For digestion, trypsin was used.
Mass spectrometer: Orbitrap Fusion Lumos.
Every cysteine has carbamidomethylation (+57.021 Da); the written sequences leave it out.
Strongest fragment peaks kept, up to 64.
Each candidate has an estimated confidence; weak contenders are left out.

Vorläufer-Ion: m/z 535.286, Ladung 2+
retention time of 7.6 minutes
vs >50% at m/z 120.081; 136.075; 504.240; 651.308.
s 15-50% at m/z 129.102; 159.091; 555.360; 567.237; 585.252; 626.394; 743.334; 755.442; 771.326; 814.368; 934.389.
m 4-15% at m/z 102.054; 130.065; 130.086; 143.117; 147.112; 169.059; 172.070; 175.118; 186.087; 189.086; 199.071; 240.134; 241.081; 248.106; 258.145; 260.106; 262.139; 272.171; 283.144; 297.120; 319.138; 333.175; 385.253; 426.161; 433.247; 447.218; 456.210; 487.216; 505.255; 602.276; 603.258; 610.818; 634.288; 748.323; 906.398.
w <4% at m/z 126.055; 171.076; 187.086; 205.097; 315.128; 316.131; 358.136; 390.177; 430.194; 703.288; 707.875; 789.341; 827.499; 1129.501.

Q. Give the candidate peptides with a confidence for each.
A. EGQEAGLLPR (confident, 99%)

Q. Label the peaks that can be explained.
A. 102.054 [a1] | 169.059 [b2-H2O] | 175.118 [y1] | 272.171 [y2] | 297.120 [b3-H2O] | 315.128 [b3] | 385.253 [y3] | 426.161 [b4-H2O] | 433.247 [y8-H2O++] | 555.360 [y5] | 626.394 [y6] | 755.442 [y7]

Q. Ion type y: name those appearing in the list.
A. y1, y2, y3, y5, y6 and y7.